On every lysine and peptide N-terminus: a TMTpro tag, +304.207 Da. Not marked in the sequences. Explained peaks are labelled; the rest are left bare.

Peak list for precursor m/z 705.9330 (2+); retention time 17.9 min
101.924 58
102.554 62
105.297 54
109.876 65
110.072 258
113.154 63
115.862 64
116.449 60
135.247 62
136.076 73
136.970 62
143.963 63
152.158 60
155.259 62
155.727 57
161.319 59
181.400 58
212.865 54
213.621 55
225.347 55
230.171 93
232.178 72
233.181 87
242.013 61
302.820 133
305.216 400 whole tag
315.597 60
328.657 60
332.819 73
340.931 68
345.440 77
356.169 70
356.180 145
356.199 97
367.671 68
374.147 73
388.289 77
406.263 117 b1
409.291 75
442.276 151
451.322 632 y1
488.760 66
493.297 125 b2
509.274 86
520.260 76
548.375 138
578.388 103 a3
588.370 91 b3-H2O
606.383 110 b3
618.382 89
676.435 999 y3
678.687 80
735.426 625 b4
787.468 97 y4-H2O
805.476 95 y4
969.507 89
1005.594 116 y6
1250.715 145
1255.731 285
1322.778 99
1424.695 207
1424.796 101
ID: TSLEPQK
Est. probability: 95%
Not ruled out: none
Chemical formula: C50[13C]14H109N11[15N]4O19; Precursor mass error: +9.9 ppm; Explained intensity: 44%; Bonds covered: 5 of 6; Protein: 1-phosphatidylinositol 4,5-bisphosphate phosphodiesterase beta-3 (Plcb3, P51432); Location: 530-536; Precursor neutral mass: 1409.851 Da; Order not fixed by the main ion series: P5-Q6

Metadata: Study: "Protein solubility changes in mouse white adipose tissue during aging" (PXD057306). The origin of the sample is Mus musculus. Experimental condition: run type: fraction series; material: white adipose tissue; fraction: basic pH reverse phase fraction 26. The peptides result from digestion with trypsin. Which instrument and fragmentation? Q Exactive HF and HCD.